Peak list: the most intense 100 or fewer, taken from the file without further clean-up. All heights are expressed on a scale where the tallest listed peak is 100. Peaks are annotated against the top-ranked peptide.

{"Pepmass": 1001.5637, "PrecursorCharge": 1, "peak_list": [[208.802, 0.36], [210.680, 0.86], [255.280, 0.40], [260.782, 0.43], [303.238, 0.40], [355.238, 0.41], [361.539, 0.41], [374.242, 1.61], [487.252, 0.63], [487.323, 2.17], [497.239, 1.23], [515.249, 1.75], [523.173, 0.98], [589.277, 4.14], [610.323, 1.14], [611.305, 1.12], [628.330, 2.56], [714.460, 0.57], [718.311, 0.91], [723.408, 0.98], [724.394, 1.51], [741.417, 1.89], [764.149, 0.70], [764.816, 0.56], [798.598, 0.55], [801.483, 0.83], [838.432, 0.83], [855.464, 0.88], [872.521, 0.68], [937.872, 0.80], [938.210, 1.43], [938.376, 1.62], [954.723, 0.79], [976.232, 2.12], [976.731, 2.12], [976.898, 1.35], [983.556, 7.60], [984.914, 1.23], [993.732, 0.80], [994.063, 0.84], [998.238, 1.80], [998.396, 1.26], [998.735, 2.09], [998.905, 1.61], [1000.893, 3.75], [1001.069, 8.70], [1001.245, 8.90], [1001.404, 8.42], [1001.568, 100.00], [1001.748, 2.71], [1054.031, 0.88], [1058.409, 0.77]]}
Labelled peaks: y3 +LNK (374.242) | y4 +L (487.323) | y6 +NI (714.460) | y7 +S (801.483) | y8 +A (872.521) | b5 (515.249) | b6 +L (628.330) | b7 +L (741.417) | b8 +N (855.464) | b5-H2O (497.239) | b6-H2O (610.323) | b6-NH3 (611.305) | b7-H2O (723.408) | b7-NH3 (724.394) | b8-NH3 (838.432) | a5 (487.252) | p-H2O (983.556) | p (1001.568)
Best hit: EASNILLNK (0.80); else EQKELLNK (0.15)
Precursor neutral mass: 1000.556 Da

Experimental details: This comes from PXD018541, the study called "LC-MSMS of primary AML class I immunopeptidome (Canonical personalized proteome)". The sample was taken from Homo sapiens. Recorded for this sample: material: leukemic blasts; clinical group: acute myeloid leukemia; extract: MHC class I peptides. Peptides analyzed as is, no protease digest. Note that the instrument was Q Exactive HF.